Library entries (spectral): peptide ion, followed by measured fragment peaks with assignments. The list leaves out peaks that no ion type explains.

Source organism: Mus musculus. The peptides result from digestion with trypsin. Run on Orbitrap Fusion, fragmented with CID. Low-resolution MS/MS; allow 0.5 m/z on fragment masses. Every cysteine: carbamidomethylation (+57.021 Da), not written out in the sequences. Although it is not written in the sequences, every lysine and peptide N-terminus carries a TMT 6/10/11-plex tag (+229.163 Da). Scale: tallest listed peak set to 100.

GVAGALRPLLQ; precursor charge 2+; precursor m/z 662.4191
[260.2] 9 y2
[287.3] 28 b1
[358.3] 27 a2
[386.4] 26 b2
[428.0] 23 b7++
[457.5] 20 b3
[470.5] 30 y4
[514.4] 8 b4
[533.1] 7 b9++
[585.5] 12 b5
[589.5] 41 b10++
[653.7] 100 p-H2O++
[698.6] 14 b6
[739.7] 9 y6
[837.6] 42 b7-NH3
[854.6] 14 b7
[867.8] 36 y8
[938.8] 52 y9
[1037.8] 14 y10
[1047.8] 14 b9-NH3
Certainty: 0.99

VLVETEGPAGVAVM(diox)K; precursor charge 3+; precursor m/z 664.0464
[358.3] 18 y1-H2O
[376.4] 61 y1
[377.4] 17 y1 iso1
[433.5] 17 y6++
[523.5] 60 b3-H2O
[539.4] 83 y2
[540.3] 10 y2 iso1
[545.8] 26 y9++
[638.5] 79 y3
[639.3] 15 y3 iso1
[641.5] 100 b11++
[709.6] 89 y4
[726.5] 22 b13++
[808.0] 43 b14++
[936.6] 52 y7
[957.8] 15 b7
[1125.8] 10 b9
Certainty: 0.90